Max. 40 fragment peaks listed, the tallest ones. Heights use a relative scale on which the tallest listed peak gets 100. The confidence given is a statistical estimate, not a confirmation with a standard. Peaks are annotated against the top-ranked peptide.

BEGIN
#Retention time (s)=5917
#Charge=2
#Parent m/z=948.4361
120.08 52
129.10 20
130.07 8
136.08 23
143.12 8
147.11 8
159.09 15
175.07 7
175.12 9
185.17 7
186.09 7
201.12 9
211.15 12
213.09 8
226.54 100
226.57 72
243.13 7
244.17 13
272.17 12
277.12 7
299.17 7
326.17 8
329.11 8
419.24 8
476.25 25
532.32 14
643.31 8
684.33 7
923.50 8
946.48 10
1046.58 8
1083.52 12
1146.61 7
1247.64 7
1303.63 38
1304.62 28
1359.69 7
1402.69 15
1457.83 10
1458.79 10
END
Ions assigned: Imm-F = 120.08, Imm-Y = 136.08, a2 = 175.07, y1 = 175.12, y2 = 272.17, b4-H2O = 329.11, y3 = 419.24, y4 = 532.32, y10-H2O++ = 643.31, y7 = 923.50, y8 = 1083.52, y10 = 1303.63, y11 = 1402.69
Best match: DSSGFVGYC[Carbamidomethyl]YLDLFPR, firm
Elemental formula: C87H122N20O26S
Theoretical neutral mass: 1894.8560 Da
Mass error: +0.9 ppm
Intensity explained: 33%
Bonds covered: 8 of 15
Neutral mass: 1894.858 Da
Residues the ladder does not order: D1-F5, G7-Y8, Y10-D12

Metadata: The material is from Fomitopsis pinicola. Protein cleavage by trypsin. The experiment used Orbitrap Exploris 480 as its mass spectrometer.